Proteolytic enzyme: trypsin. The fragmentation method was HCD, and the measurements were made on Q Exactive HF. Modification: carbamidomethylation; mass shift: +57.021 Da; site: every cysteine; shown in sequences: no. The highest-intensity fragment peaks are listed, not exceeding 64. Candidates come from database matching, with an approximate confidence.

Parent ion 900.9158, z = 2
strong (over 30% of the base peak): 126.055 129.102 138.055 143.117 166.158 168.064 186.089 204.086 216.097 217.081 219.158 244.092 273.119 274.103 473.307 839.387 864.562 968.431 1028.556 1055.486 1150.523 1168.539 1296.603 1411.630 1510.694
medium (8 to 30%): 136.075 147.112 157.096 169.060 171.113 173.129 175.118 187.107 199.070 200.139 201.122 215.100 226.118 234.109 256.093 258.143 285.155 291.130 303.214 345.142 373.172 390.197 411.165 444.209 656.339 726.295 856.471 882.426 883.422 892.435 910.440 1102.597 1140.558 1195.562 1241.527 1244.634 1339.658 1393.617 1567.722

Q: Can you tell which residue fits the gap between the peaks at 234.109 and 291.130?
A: The spacing comes out at 57.021. That corresponds to glycine (G), residue mass 57.021.

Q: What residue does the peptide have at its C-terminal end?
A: That is serine (S).

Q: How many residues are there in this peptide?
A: It contains 17 residues.

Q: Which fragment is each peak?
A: 234.11 = y2 +QS, 291.13 = y3 +G, 390.20 = y4 +V, 171.11 = b2 +GI, 258.14 = b3 +S, 726.30 = b7, 839.39 = b8 +L, 968.43 = b9 +E, 1168.54 = b11 +SL, 1296.60 = b12 +Q, 1411.63 = b13 +D, 1510.69 = b14 +V, 1567.72 = b15 +G, 216.10 = y2-H2O, 217.08 = y2-NH3, 273.12 = y3-H2O, 274.10 = y3-NH3, 373.17 = y4-NH3, 1195.56 = y11-NH3, 1150.52 = b11-H2O, 1393.62 = b13-H2O, 143.12 = a2, 285.16 = internal VGQ, 444.21 = internal SLQD

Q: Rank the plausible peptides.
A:
* GISEDSHLESLQDVGQS | secure

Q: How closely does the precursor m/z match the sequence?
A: Expected m/z 900.9160; deviation -0.2 ppm.

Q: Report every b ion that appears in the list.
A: b2, b3, b7, b8, b9, b11, b12, b13, b14 and b15.